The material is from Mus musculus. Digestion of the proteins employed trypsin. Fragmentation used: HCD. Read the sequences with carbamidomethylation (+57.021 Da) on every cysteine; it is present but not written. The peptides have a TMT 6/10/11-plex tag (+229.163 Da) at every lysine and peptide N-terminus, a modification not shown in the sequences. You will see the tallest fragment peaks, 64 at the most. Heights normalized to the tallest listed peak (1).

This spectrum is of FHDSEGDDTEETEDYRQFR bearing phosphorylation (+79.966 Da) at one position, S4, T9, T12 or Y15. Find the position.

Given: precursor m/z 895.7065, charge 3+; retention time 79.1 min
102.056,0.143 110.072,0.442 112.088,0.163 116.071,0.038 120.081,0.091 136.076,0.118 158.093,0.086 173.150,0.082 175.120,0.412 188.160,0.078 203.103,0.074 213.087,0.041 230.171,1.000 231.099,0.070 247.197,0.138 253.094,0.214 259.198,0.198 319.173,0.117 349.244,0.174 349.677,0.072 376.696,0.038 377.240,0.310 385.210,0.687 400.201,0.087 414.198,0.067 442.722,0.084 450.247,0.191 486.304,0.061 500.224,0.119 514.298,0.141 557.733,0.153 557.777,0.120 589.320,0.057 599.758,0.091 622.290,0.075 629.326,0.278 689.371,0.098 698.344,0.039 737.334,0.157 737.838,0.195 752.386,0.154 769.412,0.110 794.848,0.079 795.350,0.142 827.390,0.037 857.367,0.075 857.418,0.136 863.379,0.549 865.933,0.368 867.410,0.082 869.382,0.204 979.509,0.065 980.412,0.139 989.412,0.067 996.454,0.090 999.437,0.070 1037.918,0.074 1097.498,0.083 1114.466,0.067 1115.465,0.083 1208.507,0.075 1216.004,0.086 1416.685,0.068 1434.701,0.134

A modification at S4 accounts for y11++ at 737.334 and y12++ at 794.848, whereas one at T9 does not. The evidence from y9++ at 622.290, y11++ at 737.334 and y12++ at 794.848 fits S4 and not T12. Looking at y5++ at 385.210, y11++ at 737.334 and y5 at 769.412, the match is with S4, not with Y15. Site: S4. Peptide: FHDS[+79.9663]EGDDTEETEDYRQFR.

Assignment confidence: confident, 99%
Fragment annotation:
- 175.120: y1
- 450.247: y3
- 769.412: y5
- 385.210: y5++
- 442.722: y6++
- 622.290: y9++
- 737.334: y11++
- 794.848: y12++
- 377.240: b1
- 514.298: b2
- 629.326: b3
- 158.093: y1-NH3
- 589.320: y4-NH3
- 752.386: y5-NH3
- 376.696: y5-NH3++
- 867.410: y6-NH3
- 996.454: y7-NH3
- 1097.498: y8-NH3
- 698.344: b4-H3PO4
- 349.677: b4-H3PO4++
- 827.390: b5-H3PO4
- 414.198: b5-H3PO4++
- 999.437: b7-H3PO4
- 500.224: b7-H3PO4++
- 1114.466: b8-H3PO4
- 557.733: b8-H3PO4++
- 349.244: a1
- 486.304: a2
- 203.103: int. TE-CO
- 213.087: int. TE-H2O
- 231.099: int. TE
- 253.094: int. HD
- 102.056: imm. E
- 110.072: imm. H
- 112.088: imm. R-NH3
- 120.081: imm. F
- 136.076: imm. Y
- 230.171: intact tag
- 737.838: y11++ isotope
- 795.350: y12++ isotope
- 1115.465: b8-H3PO4 isotope